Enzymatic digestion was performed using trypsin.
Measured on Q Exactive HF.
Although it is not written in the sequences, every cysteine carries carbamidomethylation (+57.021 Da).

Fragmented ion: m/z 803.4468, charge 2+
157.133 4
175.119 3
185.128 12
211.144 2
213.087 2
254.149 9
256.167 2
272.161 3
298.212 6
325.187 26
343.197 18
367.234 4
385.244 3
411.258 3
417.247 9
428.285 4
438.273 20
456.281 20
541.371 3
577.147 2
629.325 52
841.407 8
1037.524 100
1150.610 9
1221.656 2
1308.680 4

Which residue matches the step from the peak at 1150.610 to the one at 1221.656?
A residue mass of 71.037, that of alanine (A), matches the observed gap of 71.046.

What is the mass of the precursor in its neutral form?
Take the m/z, subtract 1.00728, multiply what remains by 2, and you get 1604.879 Da.

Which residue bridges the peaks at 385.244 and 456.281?
A difference of 71.037 is observed; it matches alanine (A), residue mass 71.037.

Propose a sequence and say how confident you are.
ALLSAIPVPDPDIER (confidence 0.99)

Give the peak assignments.
175.119 → y_1
417.247 → y_3
629.325 → y_5
841.407 → y_7
1037.524 → y_9
1150.610 → y_10
1221.656 → y_11
1308.680 → y_12
185.128 → b_2
298.212 → b_3
385.244 → b_4
456.281 → b_5
367.234 → b_4-H2O
438.273 → b_5-H2O
157.133 → a_2
428.285 → a_5
211.144 → int(IP)
213.087 → int(PD)
254.149 → int(LSA-H2O)
272.161 → int(LSA)

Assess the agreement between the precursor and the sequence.
The computed m/z is 803.4460; the error is therefore +1.0 ppm.